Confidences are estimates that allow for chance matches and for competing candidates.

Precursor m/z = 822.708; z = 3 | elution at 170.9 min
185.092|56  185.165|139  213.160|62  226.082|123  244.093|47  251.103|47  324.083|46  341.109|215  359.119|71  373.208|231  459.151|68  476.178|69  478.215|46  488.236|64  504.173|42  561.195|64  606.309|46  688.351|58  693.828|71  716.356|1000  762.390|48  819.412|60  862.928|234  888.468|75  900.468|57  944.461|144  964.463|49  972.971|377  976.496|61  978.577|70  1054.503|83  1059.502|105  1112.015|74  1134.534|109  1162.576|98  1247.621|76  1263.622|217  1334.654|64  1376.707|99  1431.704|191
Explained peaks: b2-H2O = 226.082, b2 = 244.093, internal YS = 251.103, b3-H2O = 341.109, b3 = 359.119, y4 = 478.215, b4-H2O = 504.173, b5-H2O = 561.195, y5 = 606.309, y12²⁺ = 762.390, y13²⁺ = 819.412, y14²⁺ = 862.928, y15²⁺ = 944.461, y16-NH3²⁺ = 964.463, y16²⁺ = 972.971, y8 = 976.496, y17²⁺ = 1054.503, y18²⁺ = 1112.015, y9 = 1162.576, y10 = 1263.622, y11 = 1376.707
Interpretation: ENDYGYSNFITWQELKDSEK
Confidence: almost certain, 99%
Modifications: none | Chemical formula: C110H156N26O39 | Matched intensity: 46% | Cleavages seen: 13 of 19 | Protein match: Ubiquitin carboxyl-terminal hydrolase 7 (Usp7, Q9VYQ8) | Protein positions: 189-208 | Species: Drosophila melanogaster | Neutral mass: 2465.102 Da

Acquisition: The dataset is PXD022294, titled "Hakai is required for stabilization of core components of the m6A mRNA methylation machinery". Species of origin: Drosophila melanogaster. Recorded for this sample: strain: S2R+; material: cells; genotype: control knockdown (lacZ dsRNA). Protease used: trypsin. Which instrument and fragmentation? Q Exactive Plus and HCD.